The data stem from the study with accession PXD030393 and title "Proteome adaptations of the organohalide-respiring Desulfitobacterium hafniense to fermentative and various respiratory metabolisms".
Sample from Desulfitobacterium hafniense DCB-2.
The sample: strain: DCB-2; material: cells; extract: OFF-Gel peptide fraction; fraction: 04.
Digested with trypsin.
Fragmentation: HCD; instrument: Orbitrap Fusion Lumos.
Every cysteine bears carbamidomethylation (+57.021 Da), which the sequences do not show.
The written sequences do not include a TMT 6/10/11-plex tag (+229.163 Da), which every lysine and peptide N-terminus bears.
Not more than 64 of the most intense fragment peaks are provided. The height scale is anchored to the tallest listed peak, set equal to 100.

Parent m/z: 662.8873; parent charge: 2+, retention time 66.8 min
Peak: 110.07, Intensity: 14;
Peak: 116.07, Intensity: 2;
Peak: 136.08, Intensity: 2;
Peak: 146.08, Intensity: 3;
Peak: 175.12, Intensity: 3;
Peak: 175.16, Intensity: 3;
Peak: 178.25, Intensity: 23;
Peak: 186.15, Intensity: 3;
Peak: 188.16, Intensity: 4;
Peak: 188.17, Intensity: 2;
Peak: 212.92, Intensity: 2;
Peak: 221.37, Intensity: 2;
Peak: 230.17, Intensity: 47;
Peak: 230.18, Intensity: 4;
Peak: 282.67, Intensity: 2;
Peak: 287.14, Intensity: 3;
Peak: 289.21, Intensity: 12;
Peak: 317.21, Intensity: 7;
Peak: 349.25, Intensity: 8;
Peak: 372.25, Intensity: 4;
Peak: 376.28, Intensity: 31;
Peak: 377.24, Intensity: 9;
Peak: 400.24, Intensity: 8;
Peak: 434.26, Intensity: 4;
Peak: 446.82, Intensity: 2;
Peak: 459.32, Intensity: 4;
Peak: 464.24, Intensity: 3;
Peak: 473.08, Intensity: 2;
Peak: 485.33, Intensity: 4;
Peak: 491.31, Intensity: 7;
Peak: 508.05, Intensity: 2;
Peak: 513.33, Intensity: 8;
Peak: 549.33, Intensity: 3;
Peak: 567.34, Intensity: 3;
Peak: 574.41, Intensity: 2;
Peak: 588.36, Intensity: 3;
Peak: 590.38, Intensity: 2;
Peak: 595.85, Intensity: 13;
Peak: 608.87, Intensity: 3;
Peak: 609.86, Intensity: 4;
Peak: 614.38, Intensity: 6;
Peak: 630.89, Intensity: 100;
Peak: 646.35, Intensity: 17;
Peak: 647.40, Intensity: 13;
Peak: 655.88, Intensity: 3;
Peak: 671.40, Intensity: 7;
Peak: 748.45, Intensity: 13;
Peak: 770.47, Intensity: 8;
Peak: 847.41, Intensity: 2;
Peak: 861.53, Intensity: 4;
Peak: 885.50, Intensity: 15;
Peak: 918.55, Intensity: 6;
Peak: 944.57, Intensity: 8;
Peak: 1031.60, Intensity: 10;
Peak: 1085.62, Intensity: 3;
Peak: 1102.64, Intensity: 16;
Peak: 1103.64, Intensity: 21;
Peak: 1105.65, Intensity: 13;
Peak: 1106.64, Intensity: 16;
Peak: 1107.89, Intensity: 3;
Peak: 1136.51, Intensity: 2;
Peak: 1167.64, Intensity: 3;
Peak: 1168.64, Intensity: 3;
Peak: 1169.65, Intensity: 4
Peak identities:
- y1, 376.28
- y2, 491.31
- y3, 590.38
- y4, 647.40
- y5, 748.45
- y6, 861.53
- b1, 317.21
- b2, 464.24
- y7-CH4SO, 944.57
- b2-CH4SO, 400.24
- b3-CH4SO, 513.33
- b4-CH4SO, 614.38
- b5-CH4SO, 671.40
- b6-CH4SO, 770.47
- b7-CH4SO, 885.50
- a1, 289.21
- a3, 549.33
- precursor-CH4SO²⁺, 630.89
- tag ion, 230.17
Proposed sequence: SM[Oxidation]LTGVDK
How sure: 99%
Modified residues: oxidation on M2
Elemental formula: C51[13C]8H103N11[15N]2O18S
Monoisotopic mass: 1323.7474 Da
Error: +9.6 ppm
Intensity explained: 54%
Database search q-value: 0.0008
Protein: NADH-quinone oxidoreductase subunit B (nuoB, B8FRK6)
Residues: 124-131
Cleavage: one end was not made by the enzyme